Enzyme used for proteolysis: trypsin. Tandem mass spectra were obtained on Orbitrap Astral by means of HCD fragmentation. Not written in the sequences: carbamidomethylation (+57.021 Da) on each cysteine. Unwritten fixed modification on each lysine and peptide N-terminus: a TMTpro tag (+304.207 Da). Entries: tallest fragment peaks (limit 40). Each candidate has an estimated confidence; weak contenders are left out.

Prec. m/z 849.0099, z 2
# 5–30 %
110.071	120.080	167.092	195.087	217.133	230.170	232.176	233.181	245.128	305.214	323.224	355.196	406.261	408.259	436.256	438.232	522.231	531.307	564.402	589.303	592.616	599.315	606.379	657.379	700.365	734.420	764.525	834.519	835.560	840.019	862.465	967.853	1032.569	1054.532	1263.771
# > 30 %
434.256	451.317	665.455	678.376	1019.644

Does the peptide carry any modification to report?
Negative.

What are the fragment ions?
y1 +K at 451.317, y2 +I at 564.402, y3 +T at 665.455, y4 +V at 764.525, y5 +A at 835.560, y7 +PS at 1019.644, y9 +PF at 1263.771, b1 +E at 434.256, b2 +P at 531.307, b3 +F at 678.376, b5 +PS at 862.465, b7 +AV at 1032.569, a1 at 406.261, p-H2O^2 at 840.019, internal PF-CO at 217.133, internal PF at 245.128, internal PSAV at 355.196, internal PFPSAV at 599.315, imm F at 120.080, whole tag at 305.214

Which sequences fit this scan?
EPFPSAVTIK [very high]

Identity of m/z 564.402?
m/z 564.402 is identified as y2, representing the last 2 residues (IK), charge 1+.

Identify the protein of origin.
Voltage-dependent calcium channel subunit alpha-2/delta-1 (CACNA2D1, P54289), residues 25 to 34.

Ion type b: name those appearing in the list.
b1, b2, b3, b5 and b7.